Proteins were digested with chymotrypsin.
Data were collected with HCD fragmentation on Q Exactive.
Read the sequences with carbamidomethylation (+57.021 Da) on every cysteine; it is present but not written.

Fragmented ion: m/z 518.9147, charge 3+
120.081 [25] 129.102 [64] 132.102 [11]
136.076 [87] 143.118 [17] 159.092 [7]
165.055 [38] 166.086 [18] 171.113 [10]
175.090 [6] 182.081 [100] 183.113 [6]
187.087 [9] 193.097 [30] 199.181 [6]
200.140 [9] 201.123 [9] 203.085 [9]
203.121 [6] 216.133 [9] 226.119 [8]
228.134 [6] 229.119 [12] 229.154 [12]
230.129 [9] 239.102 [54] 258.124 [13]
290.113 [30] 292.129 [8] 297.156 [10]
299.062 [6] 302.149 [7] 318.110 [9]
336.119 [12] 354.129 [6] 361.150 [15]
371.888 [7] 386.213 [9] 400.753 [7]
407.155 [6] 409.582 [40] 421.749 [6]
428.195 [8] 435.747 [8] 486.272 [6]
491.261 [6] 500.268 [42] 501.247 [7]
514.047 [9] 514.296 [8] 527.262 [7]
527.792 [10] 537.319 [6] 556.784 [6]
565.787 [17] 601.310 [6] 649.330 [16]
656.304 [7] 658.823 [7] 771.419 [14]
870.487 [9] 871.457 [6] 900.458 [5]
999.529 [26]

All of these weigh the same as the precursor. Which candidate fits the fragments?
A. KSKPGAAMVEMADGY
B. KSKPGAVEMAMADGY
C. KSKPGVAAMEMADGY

Choice A, KSKPGAAMVEMADGY.

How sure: 0.99
Annotation:
m/z 182.081: y_1
m/z 239.102: y_2
m/z 354.129: y_3
m/z 216.133: b_2
m/z 771.419: b_8
m/z 386.213: b_8^2
m/z 870.487: b_9
m/z 435.747: b_9^2
m/z 999.529: b_10
m/z 500.268: b_10^2
m/z 565.787: b_11^2
m/z 601.310: b_12^2
m/z 658.823: b_13^2
m/z 336.119: y_3-H2O
m/z 407.155: y_4-H2O
m/z 491.261: b_10-H2O^2
m/z 556.784: b_11-H2O^2
m/z 175.090: int AM-CO
m/z 201.123: int VE-CO
m/z 203.085: int AM
m/z 226.119: int PGA
m/z 229.119: int VE
m/z 297.156: int PGAA
m/z 318.110: int MAD
m/z 428.195: int PGAAM
m/z 527.262: int PGAAMV
m/z 136.076: imm Y